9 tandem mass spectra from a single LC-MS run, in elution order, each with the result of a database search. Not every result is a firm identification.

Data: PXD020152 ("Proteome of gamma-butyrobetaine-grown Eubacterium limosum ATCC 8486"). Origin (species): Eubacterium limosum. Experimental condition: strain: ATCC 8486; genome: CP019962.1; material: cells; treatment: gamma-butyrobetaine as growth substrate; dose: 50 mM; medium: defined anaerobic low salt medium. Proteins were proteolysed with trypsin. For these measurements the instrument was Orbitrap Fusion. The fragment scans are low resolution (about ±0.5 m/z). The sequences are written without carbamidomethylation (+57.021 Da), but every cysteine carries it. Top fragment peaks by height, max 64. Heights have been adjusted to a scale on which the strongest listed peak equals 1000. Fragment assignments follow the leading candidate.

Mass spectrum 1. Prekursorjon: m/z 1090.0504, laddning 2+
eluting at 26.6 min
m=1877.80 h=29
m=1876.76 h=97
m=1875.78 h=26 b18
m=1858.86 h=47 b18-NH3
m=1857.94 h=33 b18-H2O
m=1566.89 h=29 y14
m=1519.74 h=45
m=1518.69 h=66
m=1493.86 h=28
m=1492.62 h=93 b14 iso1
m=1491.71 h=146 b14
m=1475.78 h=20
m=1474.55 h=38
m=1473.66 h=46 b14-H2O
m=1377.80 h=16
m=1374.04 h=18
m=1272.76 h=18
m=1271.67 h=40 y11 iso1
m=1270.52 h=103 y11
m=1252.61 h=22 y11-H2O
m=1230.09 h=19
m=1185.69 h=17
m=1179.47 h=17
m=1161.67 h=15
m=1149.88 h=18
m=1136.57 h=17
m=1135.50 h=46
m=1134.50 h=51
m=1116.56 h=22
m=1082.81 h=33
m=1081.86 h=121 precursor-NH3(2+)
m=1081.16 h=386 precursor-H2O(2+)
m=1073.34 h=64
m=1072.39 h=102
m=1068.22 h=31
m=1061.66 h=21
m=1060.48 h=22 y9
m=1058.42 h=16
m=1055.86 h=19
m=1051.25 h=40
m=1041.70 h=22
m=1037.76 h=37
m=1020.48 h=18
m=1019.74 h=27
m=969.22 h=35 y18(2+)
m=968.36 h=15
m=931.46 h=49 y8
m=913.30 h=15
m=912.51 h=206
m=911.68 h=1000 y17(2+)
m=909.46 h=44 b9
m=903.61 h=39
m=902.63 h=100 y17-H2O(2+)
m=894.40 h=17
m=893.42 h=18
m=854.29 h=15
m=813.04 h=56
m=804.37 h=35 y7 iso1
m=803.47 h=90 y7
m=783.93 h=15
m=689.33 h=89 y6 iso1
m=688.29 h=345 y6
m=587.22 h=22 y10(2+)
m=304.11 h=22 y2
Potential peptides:
#1 ELDPTGPAQPIEKN[+0.9840]GVIDER (prob. 98%)
Mass error: +2.7 ppm
Cleavages seen: 10 of 19

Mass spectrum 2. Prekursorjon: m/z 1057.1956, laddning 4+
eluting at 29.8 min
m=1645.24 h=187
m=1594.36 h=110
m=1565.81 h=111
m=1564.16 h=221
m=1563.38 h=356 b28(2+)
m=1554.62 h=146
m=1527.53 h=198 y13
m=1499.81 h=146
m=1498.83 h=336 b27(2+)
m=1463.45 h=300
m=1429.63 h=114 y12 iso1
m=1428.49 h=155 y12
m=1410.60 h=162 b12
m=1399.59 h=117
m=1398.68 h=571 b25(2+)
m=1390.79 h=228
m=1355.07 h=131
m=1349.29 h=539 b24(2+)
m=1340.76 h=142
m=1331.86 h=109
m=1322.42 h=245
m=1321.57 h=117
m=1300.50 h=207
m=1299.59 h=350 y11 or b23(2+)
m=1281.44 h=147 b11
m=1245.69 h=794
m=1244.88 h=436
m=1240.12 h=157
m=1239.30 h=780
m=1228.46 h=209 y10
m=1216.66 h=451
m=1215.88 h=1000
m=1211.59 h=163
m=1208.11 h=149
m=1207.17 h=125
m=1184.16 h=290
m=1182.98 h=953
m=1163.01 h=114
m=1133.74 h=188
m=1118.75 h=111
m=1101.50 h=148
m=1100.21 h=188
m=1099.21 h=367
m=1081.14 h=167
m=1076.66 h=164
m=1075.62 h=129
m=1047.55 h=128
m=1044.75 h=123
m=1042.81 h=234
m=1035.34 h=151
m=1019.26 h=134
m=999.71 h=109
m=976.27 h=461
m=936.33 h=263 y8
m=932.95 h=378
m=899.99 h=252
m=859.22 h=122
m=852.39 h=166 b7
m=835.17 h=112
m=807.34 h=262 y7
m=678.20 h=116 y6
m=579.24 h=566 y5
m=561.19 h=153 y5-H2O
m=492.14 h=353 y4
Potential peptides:
#1 MYEQTAQEQTAEQQSADQKGDDDVVEAEYEEVSDDDK via the M+2 peak (prob. 90%)
Cleavages seen: 12 of 36
Protein's organism: Eubacterium limosum

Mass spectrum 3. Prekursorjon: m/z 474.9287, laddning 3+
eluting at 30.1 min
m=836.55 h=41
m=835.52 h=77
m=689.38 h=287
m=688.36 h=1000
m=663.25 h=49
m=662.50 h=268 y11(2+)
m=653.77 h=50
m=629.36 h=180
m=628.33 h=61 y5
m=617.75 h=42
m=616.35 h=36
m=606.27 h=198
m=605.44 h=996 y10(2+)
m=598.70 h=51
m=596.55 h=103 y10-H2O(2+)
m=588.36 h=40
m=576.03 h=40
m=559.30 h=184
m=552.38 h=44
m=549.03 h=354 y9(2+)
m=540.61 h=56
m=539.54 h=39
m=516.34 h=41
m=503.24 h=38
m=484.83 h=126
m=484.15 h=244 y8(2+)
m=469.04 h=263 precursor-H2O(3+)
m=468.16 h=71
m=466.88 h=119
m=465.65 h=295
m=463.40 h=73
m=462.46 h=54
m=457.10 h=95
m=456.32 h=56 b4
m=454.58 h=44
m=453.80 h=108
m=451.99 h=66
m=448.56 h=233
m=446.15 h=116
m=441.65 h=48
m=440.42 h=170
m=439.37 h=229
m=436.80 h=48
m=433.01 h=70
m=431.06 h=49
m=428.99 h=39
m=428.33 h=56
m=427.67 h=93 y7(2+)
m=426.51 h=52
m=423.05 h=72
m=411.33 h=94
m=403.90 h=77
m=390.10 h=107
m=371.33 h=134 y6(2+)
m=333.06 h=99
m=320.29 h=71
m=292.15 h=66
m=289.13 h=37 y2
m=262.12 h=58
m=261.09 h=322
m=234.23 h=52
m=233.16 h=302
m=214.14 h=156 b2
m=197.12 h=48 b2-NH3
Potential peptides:
#1 VNLELILSN[+0.9840]HNR (prob. 90%)
Mass error: +1.1 ppm
Cleavages seen: 8 of 11

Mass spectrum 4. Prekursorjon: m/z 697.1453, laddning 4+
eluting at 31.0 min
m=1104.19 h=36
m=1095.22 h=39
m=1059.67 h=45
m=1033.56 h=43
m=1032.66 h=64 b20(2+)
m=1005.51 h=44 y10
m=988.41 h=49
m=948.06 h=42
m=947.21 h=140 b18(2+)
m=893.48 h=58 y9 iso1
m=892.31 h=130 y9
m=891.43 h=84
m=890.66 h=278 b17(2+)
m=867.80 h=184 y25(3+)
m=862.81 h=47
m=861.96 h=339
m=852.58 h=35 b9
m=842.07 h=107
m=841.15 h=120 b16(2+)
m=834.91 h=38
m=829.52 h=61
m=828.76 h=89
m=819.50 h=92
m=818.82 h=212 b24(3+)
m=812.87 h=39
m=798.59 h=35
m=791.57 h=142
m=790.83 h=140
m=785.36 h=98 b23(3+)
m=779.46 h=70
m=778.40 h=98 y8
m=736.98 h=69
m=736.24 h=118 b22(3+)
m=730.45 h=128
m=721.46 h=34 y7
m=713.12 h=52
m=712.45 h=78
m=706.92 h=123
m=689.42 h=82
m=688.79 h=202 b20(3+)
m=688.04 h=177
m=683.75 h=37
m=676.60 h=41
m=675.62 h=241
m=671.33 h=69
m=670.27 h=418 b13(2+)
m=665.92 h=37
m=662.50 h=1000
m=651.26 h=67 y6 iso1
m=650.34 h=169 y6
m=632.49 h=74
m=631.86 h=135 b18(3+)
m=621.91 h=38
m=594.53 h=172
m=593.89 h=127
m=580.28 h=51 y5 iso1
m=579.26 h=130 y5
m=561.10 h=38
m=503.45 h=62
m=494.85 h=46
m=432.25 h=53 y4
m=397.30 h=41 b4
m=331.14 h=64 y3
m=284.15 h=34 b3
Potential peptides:
#1 ALVIPGSVDKKTETQIVINGAAFTSPK via the M+1 peak (prob. 99%)
Cleavages seen: 14 of 26
Protein's organism: Eubacterium limosum

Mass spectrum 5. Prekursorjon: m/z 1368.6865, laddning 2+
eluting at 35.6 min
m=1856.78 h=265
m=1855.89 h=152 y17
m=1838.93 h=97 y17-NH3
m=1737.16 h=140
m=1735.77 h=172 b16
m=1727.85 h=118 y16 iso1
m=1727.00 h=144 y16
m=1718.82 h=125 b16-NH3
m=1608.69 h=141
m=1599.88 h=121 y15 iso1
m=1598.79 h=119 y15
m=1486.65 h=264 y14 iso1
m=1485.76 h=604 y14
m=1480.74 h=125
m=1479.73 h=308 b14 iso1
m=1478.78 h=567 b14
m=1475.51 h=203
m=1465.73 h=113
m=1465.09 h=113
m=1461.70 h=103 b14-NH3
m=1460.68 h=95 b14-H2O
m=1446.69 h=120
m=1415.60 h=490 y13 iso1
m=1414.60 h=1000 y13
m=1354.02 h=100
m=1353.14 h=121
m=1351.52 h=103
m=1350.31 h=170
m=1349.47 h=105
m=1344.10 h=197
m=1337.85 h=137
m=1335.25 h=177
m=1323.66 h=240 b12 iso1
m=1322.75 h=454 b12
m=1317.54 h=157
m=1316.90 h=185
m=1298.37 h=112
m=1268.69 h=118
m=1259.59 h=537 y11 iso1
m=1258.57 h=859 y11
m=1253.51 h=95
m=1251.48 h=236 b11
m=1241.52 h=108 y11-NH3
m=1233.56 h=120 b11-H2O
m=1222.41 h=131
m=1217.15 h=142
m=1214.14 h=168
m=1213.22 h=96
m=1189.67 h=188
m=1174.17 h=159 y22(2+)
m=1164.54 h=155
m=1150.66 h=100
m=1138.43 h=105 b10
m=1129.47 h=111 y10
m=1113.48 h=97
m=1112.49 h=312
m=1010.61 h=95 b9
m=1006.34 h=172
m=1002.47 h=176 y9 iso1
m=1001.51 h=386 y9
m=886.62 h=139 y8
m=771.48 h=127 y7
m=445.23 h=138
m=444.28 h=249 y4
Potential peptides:
#1 YILYDGGVEQLAGVEQN[+0.9840]DLDVPVTK (prob. 98%)
Mass error: +1.6 ppm
Cleavages seen: 12 of 24

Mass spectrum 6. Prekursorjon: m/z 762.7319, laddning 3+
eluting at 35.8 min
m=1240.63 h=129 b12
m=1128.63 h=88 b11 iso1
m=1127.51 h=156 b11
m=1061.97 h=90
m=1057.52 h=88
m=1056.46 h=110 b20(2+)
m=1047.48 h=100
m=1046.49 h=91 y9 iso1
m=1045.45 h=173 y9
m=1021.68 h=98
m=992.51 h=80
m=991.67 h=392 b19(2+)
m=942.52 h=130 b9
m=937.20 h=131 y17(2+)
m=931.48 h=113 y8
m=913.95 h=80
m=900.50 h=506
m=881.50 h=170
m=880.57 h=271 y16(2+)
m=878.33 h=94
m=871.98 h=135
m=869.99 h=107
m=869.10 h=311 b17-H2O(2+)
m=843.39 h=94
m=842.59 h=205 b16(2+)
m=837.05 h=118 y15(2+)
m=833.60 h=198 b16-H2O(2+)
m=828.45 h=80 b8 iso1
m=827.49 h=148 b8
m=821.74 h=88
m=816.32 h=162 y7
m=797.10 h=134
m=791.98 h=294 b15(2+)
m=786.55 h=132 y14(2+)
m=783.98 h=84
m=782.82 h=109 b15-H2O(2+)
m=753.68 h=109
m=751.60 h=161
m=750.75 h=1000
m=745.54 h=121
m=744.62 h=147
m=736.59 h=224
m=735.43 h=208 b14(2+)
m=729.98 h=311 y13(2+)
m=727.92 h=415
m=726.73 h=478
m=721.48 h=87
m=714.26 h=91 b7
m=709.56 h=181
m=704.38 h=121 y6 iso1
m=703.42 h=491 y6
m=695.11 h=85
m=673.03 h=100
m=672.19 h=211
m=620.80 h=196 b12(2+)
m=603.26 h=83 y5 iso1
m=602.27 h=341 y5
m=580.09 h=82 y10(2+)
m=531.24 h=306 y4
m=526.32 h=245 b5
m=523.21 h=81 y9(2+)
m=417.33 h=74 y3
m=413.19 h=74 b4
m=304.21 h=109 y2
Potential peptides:
#1 INGQISTLDGQINDLTANLER via the M+1 peak (prob. 99%)
Cleavages seen: 16 of 20

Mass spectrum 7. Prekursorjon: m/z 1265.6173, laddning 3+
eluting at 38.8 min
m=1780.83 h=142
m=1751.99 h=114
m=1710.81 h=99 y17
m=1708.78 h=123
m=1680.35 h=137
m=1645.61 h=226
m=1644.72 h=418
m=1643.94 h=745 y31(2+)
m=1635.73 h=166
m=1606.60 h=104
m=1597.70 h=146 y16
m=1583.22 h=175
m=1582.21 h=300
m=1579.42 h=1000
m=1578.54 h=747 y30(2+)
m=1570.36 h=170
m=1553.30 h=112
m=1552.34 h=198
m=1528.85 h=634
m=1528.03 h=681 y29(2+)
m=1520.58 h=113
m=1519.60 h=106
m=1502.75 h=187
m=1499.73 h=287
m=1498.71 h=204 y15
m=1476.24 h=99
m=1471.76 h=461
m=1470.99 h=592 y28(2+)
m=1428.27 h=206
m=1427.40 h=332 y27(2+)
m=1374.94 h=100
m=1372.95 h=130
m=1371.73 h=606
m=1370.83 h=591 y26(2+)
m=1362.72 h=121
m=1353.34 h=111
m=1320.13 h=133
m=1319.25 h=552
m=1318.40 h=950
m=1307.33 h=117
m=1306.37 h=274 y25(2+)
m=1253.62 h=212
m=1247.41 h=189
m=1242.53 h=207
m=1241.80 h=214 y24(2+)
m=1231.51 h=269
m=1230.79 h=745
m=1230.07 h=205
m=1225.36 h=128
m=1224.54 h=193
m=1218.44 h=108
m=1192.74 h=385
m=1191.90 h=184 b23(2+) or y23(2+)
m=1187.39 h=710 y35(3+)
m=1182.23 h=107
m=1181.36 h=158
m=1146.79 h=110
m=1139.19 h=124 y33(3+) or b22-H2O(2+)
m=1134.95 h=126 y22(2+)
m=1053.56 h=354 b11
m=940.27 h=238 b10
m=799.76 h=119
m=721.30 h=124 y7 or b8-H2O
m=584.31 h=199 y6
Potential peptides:
#1 SFGSGAMTNSIEEVDVMDVILVSGSNTTETHPVIGAK via the M+2 peak (prob. 85%)
Cleavages seen: 14 of 36

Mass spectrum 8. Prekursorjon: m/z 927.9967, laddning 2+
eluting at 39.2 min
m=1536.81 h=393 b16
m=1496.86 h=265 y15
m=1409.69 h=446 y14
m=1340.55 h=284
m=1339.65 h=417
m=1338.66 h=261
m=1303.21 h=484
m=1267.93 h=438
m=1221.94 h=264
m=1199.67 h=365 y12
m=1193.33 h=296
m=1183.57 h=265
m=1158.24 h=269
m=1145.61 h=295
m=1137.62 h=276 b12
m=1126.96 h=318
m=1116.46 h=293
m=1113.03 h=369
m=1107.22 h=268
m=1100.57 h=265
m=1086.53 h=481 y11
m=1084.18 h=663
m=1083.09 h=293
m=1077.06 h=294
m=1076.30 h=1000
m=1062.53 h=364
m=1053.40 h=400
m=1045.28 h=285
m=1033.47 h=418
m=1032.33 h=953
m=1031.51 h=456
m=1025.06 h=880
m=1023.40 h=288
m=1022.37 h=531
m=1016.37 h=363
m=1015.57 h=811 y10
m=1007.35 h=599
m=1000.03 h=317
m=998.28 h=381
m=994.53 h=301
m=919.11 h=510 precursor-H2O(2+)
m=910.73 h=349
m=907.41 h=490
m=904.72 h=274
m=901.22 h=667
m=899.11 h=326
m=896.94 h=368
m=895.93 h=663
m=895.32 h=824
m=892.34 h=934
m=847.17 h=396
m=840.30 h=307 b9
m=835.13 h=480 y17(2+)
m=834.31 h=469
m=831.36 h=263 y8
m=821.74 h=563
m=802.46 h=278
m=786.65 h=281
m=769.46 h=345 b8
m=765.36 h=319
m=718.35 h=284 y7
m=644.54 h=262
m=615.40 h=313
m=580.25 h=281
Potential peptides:
#1 VSGDSPIIAALIEAAQN[+0.9840]GK (prob. 80%)

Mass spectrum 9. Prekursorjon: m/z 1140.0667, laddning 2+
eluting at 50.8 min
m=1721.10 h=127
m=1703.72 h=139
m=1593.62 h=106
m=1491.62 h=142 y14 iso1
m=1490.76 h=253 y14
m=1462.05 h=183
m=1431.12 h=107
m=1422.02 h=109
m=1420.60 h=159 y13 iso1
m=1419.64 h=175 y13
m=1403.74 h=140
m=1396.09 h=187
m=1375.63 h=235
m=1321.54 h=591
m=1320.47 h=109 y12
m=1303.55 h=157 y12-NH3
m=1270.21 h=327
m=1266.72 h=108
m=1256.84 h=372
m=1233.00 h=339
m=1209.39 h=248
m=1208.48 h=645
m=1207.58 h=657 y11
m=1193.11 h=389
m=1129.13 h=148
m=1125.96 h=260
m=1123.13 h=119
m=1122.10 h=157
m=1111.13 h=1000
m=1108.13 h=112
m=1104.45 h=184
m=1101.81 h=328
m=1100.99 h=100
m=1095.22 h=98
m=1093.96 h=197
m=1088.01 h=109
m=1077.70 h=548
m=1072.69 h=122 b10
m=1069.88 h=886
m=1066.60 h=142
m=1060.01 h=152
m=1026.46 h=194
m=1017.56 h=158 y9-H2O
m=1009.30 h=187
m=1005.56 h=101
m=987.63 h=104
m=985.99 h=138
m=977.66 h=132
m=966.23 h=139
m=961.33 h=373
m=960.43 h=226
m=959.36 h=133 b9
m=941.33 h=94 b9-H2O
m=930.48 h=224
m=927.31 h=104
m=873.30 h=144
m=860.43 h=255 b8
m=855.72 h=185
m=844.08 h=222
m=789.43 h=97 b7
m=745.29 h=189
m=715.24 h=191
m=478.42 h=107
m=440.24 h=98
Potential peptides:
#1 SLQDVDMAVIN[+0.9840]GNYALQADLK (prob. 25%)
#2 SLQDVDMAVINGN[+0.9840]YALQADLK (prob. 20%)
#3 SLQDVDMAVINGNYALQ[+0.9840]ADLK (prob. 10%)
Localization is not certain.